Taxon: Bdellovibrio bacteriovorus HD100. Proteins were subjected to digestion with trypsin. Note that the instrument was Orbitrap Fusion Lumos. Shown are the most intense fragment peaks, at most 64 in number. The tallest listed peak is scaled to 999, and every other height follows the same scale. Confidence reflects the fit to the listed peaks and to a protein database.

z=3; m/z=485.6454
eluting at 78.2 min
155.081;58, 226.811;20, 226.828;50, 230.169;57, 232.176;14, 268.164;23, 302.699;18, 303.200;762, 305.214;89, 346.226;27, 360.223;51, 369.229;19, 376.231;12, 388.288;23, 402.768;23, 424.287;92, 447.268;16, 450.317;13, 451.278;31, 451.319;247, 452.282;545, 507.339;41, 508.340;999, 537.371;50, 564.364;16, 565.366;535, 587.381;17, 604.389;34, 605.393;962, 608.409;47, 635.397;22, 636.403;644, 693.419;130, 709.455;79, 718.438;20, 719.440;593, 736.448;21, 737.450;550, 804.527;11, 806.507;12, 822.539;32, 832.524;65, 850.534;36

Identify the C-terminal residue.
Lysine, written K.

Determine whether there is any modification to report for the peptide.
Yes, modified as follows: a TMTpro tag on the N-terminus and a TMTpro tag on K8.

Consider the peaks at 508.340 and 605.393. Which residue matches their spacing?
gap=97.053; residue=proline (P); residue mass=97.053

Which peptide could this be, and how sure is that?
(tmtpro)-FLATLPGK(tmtpro)
Confidence in the match: 99%

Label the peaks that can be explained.
155.081 internal-PG; 268.164 internal-LPG; 303.200 y3²⁺; 305.214 tag ion; 424.287 a1; 451.319 y1; 452.282 b1; 508.340 y2; 537.371 a2; 565.366 b2; 587.381 y3-H2O; 605.393 y3; 608.409 a3; 636.403 b3; 709.455 a4; 719.440 b4-H2O; 737.450 b4; 822.539 a5; 832.524 b5-H2O; 850.534 b5